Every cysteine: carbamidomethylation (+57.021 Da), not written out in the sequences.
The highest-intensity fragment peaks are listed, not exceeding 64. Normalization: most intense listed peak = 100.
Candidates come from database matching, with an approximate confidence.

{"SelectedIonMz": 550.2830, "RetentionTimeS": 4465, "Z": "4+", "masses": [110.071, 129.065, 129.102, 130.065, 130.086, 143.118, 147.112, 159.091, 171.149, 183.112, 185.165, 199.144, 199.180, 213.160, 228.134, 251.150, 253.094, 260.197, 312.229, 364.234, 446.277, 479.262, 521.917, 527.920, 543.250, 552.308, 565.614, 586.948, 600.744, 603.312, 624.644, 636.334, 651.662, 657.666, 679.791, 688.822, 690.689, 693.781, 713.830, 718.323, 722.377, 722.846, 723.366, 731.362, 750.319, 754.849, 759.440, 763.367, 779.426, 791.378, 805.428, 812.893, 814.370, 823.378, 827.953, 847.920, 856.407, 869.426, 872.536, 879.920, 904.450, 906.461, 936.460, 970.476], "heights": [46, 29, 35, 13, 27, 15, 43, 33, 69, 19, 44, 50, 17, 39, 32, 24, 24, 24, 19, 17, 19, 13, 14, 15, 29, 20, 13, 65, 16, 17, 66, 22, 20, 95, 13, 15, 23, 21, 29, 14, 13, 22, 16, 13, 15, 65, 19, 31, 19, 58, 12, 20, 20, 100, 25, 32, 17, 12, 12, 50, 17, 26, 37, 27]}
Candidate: GAVVLLHDQGTHTM[Oxidation]FEWLK
How sure: 99%
Mods: oxidation on M14
Chemical formula: C100H152N26O28S
Explained intensity: 70%
Bonds covered: 11 of 18
Taxon: Toxoplasma gondii
Precursor neutral mass: 2197.103 Da
Residues whose order the peaks leave open: G1-A2, D8-H12, M14-E16
Interpreted peaks: 110.071 [H immonium]; 129.065 [b(2)]; 129.102 [y(1)-H2O]; 130.086 [y(1)-NH3]; 147.112 [y(1)]; 159.091 [W immonium]; 171.149 [internal VV-CO]; 185.165 [internal VL-CO]; 199.144 [internal VV]; 213.160 [internal VL]; 228.134 [b(3)]; 251.150 [internal LH]; 253.094 [internal HD]; 260.197 [y(2)]; 312.229 [internal VVL]; 364.234 [internal LLH]; 446.277 [y(3)]; 479.262 [internal LLHD]; 586.948 [y(14)(3+)]; 624.644 [y(15)(3+)]; 657.666 [y(16)(3+)]; 688.822 [y(11)-NH3(2+)]; 690.689 [y(17)(3+)]; 722.846 [y(12)-CH4SO(2+)]; 754.849 [y(12)(2+)]; 791.378 [y(13)-CH4SO(2+)]; 805.428 [y(6)-CH4SO]; 814.370 [y(13)-H2O(2+)]; 823.378 [y(13)(2+)]; 847.920 [y(14)-CH4SO(2+)]; 869.426 [y(6)]; 879.920 [y(14)(2+)]; 936.460 [y(15)(2+)]; 970.476 [y(7)]

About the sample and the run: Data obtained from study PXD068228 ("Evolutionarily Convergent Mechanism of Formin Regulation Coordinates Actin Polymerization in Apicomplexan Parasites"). The sample material stems from Toxoplasma gondii ME49. Sample conditions: strain: ME49; extract: in-gel tryptic digest. Digest: trypsin. The experiment used Orbitrap Eclipse as its mass spectrometer.